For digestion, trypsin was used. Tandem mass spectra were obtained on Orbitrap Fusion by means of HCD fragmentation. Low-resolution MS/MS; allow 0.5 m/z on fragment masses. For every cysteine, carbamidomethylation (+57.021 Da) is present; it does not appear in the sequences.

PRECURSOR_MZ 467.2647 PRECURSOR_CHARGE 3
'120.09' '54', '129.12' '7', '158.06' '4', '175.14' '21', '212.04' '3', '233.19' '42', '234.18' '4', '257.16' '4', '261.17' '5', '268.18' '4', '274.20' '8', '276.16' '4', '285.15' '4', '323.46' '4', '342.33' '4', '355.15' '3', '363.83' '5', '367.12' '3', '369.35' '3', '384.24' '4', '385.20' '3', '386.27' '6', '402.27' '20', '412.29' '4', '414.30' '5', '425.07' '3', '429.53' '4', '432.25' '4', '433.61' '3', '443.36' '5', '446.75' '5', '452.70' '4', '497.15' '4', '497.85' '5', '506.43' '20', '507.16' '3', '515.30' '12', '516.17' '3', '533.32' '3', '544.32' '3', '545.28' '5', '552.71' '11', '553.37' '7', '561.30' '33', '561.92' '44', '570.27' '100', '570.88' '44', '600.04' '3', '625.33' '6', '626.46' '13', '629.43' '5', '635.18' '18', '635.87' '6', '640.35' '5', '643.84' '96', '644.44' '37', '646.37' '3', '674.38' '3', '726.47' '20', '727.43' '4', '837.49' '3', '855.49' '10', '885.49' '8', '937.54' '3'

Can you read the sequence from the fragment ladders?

The precursor, m/z 467.2647 with charge state 3+, has neutral mass 1398.772 Da.

y series (read from the C-terminus; start 19.018, water plus a proton):
y1 175.14: +156.12 = R
y2 274.20: +99.06 = V
y3 402.27: +128.07 = K/Q
y4 515.30: +113.03 = L/I
y5 629.43: +114.13 = N
y6 726.47: +97.04 = P
y7 855.49: +129.02 = E
MH+ minus the last y ion: 544.29 = an unresolved gap

The b series goes from the N-terminus, and its starting value is a proton (1.007):
b2 261.17: +260.16 = possibly E + M, or F + L/I, or L/I + M(+15.99), or P + Y (order not shown)
b4 545.28: +284.11 = possibly F + H, or H + M(+15.99), or K/Q + R (order not shown)
b5 674.38: +129.10 = E
b7 885.49: +211.11 = possibly N + P (order not shown)

That gives (260.16 Da)(284.11 Da)EPNL(K/Q)VR; these steps do not settle the rest. I and L are not distinguished.

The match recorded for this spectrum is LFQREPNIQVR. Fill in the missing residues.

LF weighs 260.152, for the gap of 260.16.
QR weighs 284.160, for the gap of 284.11.
Peptide mass: 1398.773 Da (calculated).

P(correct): 99%
Marked peaks: immonium F at 120.09, y_1-NH3 at 158.06, y_1 at 175.14, a_2 at 233.19, y_2-NH3 at 257.16, b_2 at 261.17, y_2 at 274.20, y_6++ at 363.83, y_3-H2O at 384.24, b_6++ at 386.27, y_3 at 402.27, b_7++ at 443.36, y_8++ at 506.43, y_4 at 515.30, y_4 iso1 at 516.17, b_4 at 545.28, y_9-H2O++ at 561.30, y_9++ at 570.27, y_5 at 629.43, y_10-H2O++ or y_10-NH3++ at 635.18, y_10++ at 643.84, b_5 at 674.38, y_6 at 726.47, y_6 iso1 at 727.43, y_7-H2O at 837.49, y_7 at 855.49, b_7 at 885.49